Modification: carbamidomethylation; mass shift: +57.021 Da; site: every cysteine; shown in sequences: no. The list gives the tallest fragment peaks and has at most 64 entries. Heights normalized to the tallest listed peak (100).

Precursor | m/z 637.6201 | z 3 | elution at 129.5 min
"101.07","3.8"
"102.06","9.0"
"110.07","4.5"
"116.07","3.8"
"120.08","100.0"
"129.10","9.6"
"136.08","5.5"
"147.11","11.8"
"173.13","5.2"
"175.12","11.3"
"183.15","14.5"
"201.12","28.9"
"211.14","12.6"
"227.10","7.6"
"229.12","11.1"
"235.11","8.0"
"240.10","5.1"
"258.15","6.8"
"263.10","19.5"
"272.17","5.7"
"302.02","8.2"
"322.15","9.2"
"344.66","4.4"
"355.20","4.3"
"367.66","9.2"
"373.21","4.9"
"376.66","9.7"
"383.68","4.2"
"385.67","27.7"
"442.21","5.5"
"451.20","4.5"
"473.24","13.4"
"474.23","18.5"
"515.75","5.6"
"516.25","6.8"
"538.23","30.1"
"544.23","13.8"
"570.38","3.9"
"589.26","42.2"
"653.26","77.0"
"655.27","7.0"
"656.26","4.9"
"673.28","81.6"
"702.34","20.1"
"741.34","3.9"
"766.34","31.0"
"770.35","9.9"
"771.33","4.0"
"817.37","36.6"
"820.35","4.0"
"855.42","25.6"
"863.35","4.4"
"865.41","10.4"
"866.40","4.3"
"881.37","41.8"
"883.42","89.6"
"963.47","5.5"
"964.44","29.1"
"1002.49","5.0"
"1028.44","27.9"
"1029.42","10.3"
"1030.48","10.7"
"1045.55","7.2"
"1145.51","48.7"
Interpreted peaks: y1+ +R 175.12, y2+ +M(ox) 322.15, y3+ +E 451.20, y4+ +S 538.23, y5+ +D 653.26, y6+ +I 766.34, y6++ 383.68, y7+ +D 881.37, y8+ +F 1028.44, b4+ 544.23, b5+ +E 673.28, b6++ +P 385.67, b7+ +L 883.42, b7++ 442.21, b8+ +F 1030.48, b8++ 515.75, b9+ +D 1145.51, y4-CH4SO+ 474.23, y5-CH4SO+ 589.26, y6-CH4SO+ 702.34, y7-CH4SO+ 817.37, y7-H2O+ 863.35, y8-CH4SO+ 964.44, b5-H2O+ 655.27, b5-NH3+ 656.26, b6-H2O++ 376.66, b7-H2O+ 865.41, a1+ 102.06, a2+ 258.15, a4+ 516.25, a7+ 855.42, a8+ 1002.49, internal-PL-CO 183.15, internal-DI-CO 201.12, internal-PL 211.14, internal-EP 227.10, internal-DI 229.12, internal-FD-CO 235.11, internal-FD 263.10, internal-PLFD 473.24, Imm-F 120.08
Best match: EREEEPLFDIDSEM(ox)R
Assignment confidence: 99%
Modified residues: oxidation on M14
Chemical formula: C79H123N21O32S
Calculated mass: 1909.8364 Da
Error: +1.1 ppm
Share of listed intensity explained: 87%
Backbone bonds with an ion: 11 of 14
Protein match: Titin (TTN, Q8WZ42)
Protein positions: 27106-27120
Taxon: Homo sapiens
Measured neutral mass: 1909.838 Da

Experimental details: Source organism: Homo sapiens. Sample conditions: run type: pooled QC; method: Q Exactive HF-X, label-free data-dependent acquisition, unfractionated. Peptides were generated by digestion with trypsin. Frag. method: HCD.